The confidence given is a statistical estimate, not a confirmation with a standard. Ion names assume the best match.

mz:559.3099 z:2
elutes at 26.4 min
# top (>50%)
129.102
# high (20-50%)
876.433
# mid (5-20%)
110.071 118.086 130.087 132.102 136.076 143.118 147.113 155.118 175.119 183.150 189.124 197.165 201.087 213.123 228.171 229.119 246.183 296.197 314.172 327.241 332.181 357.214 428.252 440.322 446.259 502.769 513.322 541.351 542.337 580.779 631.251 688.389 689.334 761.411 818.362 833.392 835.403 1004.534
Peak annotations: 147.113 = y1, 246.183 = y2, 761.411 = y7, 876.433 = y8, 1004.534 = y9, 502.769 = y9^2+, 357.214 = b3, 129.102 = y1-18, 130.087 = y1-17, 228.171 = y2-18
Proposed sequence: IKDSGEELVK - 0.99
Modifications: none; Chemical formula: C48H84N12O18; Theoretical neutral mass: 1116.6027 Da; Matched intensity: 47%; Backbone bonds with an ion: 5 of 9; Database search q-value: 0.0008; Stretches of unproven order: S4-L8

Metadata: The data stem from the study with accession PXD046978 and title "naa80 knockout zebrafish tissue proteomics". Origin (species): Danio rerio. Tissue lysis in NP-40 buffer, reduction/alkylation, protein aggregation capture on magnetic beads, trypsin/LysC digestion, C18 desalting; nanoLC 50 cm C18, 195 min gradient, Orbitrap Exploris 480 DDA Top15 HCD. Protein digestion was performed with trypsin. Fragmentation was carried out by HCD, with Orbitrap Exploris 480 as the instrument.